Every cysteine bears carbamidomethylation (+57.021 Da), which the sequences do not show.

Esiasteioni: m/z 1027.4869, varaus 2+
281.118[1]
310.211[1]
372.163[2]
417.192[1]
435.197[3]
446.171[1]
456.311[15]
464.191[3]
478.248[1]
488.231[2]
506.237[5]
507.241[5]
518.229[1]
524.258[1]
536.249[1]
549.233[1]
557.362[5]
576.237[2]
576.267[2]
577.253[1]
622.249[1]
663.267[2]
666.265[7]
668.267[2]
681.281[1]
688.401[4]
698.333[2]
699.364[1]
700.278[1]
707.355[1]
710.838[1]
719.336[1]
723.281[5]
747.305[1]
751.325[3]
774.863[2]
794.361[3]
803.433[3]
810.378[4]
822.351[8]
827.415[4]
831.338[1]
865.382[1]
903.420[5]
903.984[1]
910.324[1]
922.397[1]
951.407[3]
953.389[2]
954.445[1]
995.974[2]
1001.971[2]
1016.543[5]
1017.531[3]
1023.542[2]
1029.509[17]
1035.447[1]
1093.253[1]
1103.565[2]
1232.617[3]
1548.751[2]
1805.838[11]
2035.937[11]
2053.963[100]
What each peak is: 310.211 (int(PVI)) | 417.192 (b3-H2O) | 435.197 (b3) | 456.311 (y4) | 488.231 (b4-H2O) | 506.237 (b4) | 557.362 (y5) | 666.265 (b5) | 688.401 (y6) | 723.281 (b6) | 774.863 (y14^2+) | 794.361 (a7) | 803.433 (y7) | 810.378 (y15^2+) | 822.351 (b7) | 903.420 (y16^2+) | 951.407 (b8) | 1016.543 (y9) | 1103.565 (y10) | 1232.617 (y11) | 1548.751 (y14) | 1805.838 (y16) | 2053.963 (p)
Plausible peptides:
  FTWACGVESNVDMTPVIK 99%
PTMs: only the fixed ones; Cleavages seen: 12 of 17; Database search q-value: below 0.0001; Order not fixed by the main ion series: F1-T2, N10-V11, P15-K18

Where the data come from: Proteins were digested with trypsin.